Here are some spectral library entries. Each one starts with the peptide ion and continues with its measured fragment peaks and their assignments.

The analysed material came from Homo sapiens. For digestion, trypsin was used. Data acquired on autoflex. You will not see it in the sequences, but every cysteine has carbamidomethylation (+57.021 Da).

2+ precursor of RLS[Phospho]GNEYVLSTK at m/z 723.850
220.104 (1)
335.189 (6) = y3
438.193 (2)
448.273 (5) = y4
500.717 (2)
510.282 (1) = b5-H3PO4
547.343 (2) = y5
557.256 (2)
609.750 (3)
610.253 (5)
639.320 (4) = b6-H3PO4
640.310 (2)
665.854 (4)
666.355 (5)
674.861 (100) = prec-H3PO4++
675.309 (2)
675.889 (1)
683.870 (9)
706.340 (3)
710.407 (2) = y6
714.843 (5) = prec-H2O++
737.294 (6) = b6
738.286 (3)
802.382 (4) = b7-H3PO4
803.375 (4)
804.391 (2)
839.445 (2) = y7
873.459 (4)
883.415 (3)
900.357 (10) = b7
901.449 (7) = b8-H3PO4
987.545 (2)
999.426 (10) = b8
1010.513 (4) = y9
1014.530 (6) = b9-H3PO4
1032.547 (2)
1083.572 (2)
1102.570 (2)
1112.505 (6) = b9
1113.535 (1)
How sure: high, 99%

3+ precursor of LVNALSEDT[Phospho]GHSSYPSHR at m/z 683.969
370.240 (4)
398.239 (13) = b4
483.325 (7) = a5
496.257 (14) = y4
511.317 (10) = b5
514.240 (8) = y9++
555.749 (4) = y10-H3PO4++
556.245 (4)
613.259 (6) = y11-H3PO4++
645.641 (9)
650.968 (5)
661.342 (5)
662.250 (10) = y11++
681.083 (4)
712.304 (5)
717.772 (6) = y12-H2O++
721.294 (5) = y13-H3PO4++
721.804 (15)
726.780 (6) = y12++
761.298 (4) = y13-H2O++
770.294 (55) = y13++
777.849 (9) = y14-H3PO4++
813.390 (5)
813.868 (8)
826.838 (29) = y14++
833.389 (22) = y7
861.882 (6)
862.344 (4)
862.364 (7) = y15++
862.857 (13)
867.356 (4)
870.387 (19) = y16-H3PO4++
870.893 (23) = y16-H3PO4++ isotope
910.361 (7) = y16-H2O++
919.374 (100) = y16++
960.400 (4) = y17-NH3++
968.911 (17) = y17++
975.399 (4)
1027.475 (4) = y9
1111.509 (6)
How sure: fairly high, 95%

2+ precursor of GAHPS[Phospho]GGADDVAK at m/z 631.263
218.151 (6) = y2
238.131 (5) = a3
248.113 (10) = b3-H2O
266.123 (38) = b3
424.167 (5) = b10-H3PO4++
432.210 (5)
432.244 (7) = y4
473.157 (9) = b10++
498.703 (16) = y10++
518.247 (15) = y11-H3PO4++
530.168 (4) = b5
564.749 (5)
567.232 (27) = y11++
582.272 (97) = prec-H3PO4++
591.280 (16)
592.783 (8)
613.736 (11)
663.266 (5)
680.195 (5)
681.279 (6)
715.252 (7) = b8
732.305 (5) = b9-H3PO4
732.344 (9) = y8
752.315 (10)
779.254 (5)
829.366 (25)
830.280 (11) = b9
847.316 (4)
848.338 (6)
898.424 (100) = y10-H3PO4
899.353 (6) = y9
945.308 (35) = b10
946.395 (9) = b11-H3PO4
996.397 (39) = y10
997.413 (17)
1017.431 (10) = b12-H3PO4
1035.441 (5)
1044.378 (19) = b11
1046.373 (6)
1115.415 (10) = b12
How sure: high, 99%

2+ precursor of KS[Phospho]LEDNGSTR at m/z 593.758
259.138 (1) = y2-NH3
311.206 (1) = b3-H3PO4
312.212 (2)
420.218 (1) = y4
440.247 (2) = b4-H3PO4
517.236 (2) = y5-NH3
527.249 (1)
527.747 (2)
529.762 (1)
534.259 (10) = y5
535.270 (2)
535.756 (2)
536.255 (9)
544.768 (100) = prec-H3PO4++
546.260 (1)
553.771 (4)
556.277 (3)
584.752 (4) = prec-H2O++
585.244 (10) = prec-NH3++
649.283 (6) = y6
649.308 (2)
653.252 (4) = b5
760.321 (2) = y7-H2O
778.329 (10) = y7
891.415 (18) = y8
894.421 (1)
903.407 (1)
943.405 (1)
960.434 (30) = y9-H3PO4
970.420 (1)
988.432 (12)
1058.410 (8) = y9
1069.401 (1)
How sure: high, 99%